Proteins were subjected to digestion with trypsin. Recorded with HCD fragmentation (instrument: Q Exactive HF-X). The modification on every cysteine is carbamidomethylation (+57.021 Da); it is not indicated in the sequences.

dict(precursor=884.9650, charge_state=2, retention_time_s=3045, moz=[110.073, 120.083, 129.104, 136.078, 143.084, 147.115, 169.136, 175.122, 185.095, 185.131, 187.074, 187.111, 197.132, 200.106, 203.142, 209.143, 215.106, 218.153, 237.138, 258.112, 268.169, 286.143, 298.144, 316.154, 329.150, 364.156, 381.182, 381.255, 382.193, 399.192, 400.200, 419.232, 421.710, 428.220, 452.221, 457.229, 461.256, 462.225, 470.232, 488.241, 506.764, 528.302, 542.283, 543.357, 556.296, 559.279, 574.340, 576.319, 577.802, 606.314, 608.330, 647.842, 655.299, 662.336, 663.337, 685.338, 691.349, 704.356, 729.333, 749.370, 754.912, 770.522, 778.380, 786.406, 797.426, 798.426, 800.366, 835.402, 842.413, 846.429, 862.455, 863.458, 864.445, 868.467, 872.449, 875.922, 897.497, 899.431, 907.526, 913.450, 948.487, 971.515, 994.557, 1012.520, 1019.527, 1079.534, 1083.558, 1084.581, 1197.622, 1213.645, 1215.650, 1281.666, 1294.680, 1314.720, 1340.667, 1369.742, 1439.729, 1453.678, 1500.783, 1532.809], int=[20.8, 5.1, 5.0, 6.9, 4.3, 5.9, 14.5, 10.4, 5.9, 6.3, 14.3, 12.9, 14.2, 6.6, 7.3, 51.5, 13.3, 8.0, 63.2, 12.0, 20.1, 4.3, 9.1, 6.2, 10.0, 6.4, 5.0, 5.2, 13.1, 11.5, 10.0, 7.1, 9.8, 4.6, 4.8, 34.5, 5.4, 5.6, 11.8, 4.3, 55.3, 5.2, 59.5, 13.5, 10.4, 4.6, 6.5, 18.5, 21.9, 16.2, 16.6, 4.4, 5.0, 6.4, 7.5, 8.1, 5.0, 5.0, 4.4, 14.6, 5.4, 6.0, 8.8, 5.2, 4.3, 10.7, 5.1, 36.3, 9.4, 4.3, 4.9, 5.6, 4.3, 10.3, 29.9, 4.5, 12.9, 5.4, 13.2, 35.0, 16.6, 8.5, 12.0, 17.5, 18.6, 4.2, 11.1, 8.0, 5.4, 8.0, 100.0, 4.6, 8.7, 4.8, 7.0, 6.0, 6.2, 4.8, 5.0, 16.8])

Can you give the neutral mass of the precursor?
Multiplying (m/z − 1.00728) by 2 gives a neutral mass of 1767.915 Da.

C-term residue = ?
Residue: lysine (K).

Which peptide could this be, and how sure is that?
- HVYGVEIVPEAIEDAK [0.90]

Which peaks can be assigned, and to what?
{"237.138": "b2", "209.143": "a2", "457.229": "b4", "872.449": "y8", "110.073": "imm. H", "1532.809": "y14", "382.193": "b3-18", "897.497": "b8", "994.557": "b9", "798.426": "b7", "556.296": "b5", "400.200": "b3", "298.144": "int PEA", "971.515": "y9", "685.338": "b6", "218.153": "y2", "1213.645": "y11", "419.232": "int VYGV", "136.078": "imm. Y", "316.154": "y3-17", "1369.742": "y13", "147.115": "y1", "462.225": "y4", "528.302": "a5", "129.104": "y1-18", "655.299": "int PEAIED", "286.143": "int GVE"}
Further peaks fit a co-eluting peptide: FDTLGGWSPHVLSAQR (2+), giving y1 175.122, b3 364.156, y4 461.256, y5 574.340, y8 907.526, y12 1294.680